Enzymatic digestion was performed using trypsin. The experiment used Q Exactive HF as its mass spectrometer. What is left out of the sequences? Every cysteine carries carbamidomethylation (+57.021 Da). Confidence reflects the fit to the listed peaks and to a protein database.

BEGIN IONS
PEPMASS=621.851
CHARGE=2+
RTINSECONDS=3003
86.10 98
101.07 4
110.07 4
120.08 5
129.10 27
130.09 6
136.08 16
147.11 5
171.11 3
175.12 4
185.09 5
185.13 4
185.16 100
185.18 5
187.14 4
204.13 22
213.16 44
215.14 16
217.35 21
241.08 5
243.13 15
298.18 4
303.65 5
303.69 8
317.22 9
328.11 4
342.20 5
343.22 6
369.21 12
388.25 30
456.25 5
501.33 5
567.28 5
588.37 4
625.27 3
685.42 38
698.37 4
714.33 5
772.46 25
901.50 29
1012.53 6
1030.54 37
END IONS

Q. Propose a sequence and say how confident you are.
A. VLEESPSIAIGK
Chance of being right: 0.99

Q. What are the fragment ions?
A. y1 at 147.11, y2 at 204.13, y3 at 317.22, y4 at 388.25, y6 at 588.37, y7 at 685.42, y7++ at 343.22, y8 at 772.46, y9 at 901.50, y10 at 1030.54, b2 at 213.16, b3 at 342.20, y1-H2O at 129.10, y1-NH3 at 130.09, y10-H2O at 1012.53, a2 at 185.16, int(IG) at 171.11, int(SP) at 185.09, int(IA) at 185.13, int(LE-CO) at 215.14, int(LE) at 243.13, int(PSI) at 298.18, int(PSIA) at 369.21, imm L/I at 86.10

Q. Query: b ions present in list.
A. b2 and b3.